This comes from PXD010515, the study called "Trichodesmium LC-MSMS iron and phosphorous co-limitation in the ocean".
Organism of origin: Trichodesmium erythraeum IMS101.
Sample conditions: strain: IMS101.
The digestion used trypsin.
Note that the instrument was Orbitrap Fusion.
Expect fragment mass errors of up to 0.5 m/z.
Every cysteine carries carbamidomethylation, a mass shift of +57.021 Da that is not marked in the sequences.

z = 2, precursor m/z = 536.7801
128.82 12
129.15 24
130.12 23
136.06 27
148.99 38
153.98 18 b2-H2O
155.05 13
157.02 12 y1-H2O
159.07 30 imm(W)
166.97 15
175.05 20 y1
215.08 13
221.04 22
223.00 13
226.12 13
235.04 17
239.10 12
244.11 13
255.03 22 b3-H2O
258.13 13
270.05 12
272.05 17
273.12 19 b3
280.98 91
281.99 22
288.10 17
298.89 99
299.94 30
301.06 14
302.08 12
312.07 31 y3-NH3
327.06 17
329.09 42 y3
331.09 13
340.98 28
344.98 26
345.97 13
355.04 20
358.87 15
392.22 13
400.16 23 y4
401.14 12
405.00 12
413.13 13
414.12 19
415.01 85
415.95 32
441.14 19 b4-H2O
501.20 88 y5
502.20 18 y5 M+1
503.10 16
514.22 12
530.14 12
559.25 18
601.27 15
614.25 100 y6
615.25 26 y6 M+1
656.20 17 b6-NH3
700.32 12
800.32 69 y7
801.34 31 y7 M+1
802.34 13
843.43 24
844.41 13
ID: NGTWITAPGR
ID confidence: 0.99
Alternatives: nothing close
Elemental formula: C47H73N15O14 | Theoretical neutral mass: 1071.5461 Da | Intensity explained: 36% | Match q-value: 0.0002 | From protein: 4-alpha-glucanotransferase (Tery_1296, Q116E8) | Organism: Trichodesmium erythraeum | Observed mass: 1071.546 Da | Residues whose order the peaks leave open: N1-T3, P8-G9